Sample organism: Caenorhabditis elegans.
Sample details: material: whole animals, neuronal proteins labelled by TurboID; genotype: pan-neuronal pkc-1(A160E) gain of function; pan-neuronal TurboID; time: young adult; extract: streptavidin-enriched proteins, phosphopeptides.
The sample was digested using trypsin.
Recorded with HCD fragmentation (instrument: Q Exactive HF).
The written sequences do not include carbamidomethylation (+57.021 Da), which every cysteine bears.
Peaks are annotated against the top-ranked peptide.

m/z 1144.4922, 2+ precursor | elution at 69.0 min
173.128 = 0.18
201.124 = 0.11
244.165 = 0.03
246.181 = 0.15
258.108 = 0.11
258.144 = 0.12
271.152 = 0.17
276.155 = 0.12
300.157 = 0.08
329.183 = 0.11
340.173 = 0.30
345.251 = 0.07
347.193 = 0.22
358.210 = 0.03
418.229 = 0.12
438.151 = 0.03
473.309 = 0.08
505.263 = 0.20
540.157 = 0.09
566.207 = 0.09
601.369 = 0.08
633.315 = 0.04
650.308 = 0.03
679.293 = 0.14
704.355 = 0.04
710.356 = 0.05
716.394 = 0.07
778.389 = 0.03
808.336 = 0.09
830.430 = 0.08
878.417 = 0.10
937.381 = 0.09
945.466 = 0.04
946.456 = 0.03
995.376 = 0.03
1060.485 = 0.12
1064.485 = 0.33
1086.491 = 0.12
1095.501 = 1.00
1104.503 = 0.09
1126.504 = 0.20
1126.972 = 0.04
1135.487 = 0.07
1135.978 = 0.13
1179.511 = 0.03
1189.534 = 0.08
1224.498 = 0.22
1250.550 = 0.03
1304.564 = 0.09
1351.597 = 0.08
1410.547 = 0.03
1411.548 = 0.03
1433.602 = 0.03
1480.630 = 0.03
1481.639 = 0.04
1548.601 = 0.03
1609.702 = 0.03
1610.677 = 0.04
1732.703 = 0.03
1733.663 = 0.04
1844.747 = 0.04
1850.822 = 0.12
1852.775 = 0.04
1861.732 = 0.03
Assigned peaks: {"y2": 276.16, "y3": 347.19, "y4": 418.23, "y5": 505.26, "y6": 633.32, "y7": 704.36, "y9": 878.42, "y11": 1064.49, "y12": 1179.51, "y13": 1250.55, "y14": 1351.60, "y15": 1480.63, "y19": 1850.82, "b2": 271.15, "b3": 438.15, "b5": 566.21, "b6": 679.29, "b7": 808.34, "b8": 937.38, "b11": 1224.50, "b13": 1410.55, "y2-H2O": 258.14, "y3-H2O": 329.18, "b3-H3PO4": 340.17, "b7-H3PO4": 710.36, "b11-H3PO4": 1126.50, "precursor-H3PO4++": 1095.50, "precursor-H2O++": 1135.49, "precursor-NH3++": 1135.98, "b13 13C": 1411.55, "y15 13C": 1481.64}
Interpretation: RNS(+79.97)GAIEETADGESSAQSAAEK
Chance of being right: 0.99
Alternative assignments: n/a
Calculated monoisotopic mass: 2286.9601 Da
Precursor mass error: +4.2 ppm
Share of listed intensity explained: 66%
Bond coverage: 16 of 21
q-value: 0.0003
From protein: Protein unc-33 (unc-33, Q01630)
Residues: 297-318
Residues whose order the peaks leave open: R1-N2, G4-A5, G12-E13, E21-K22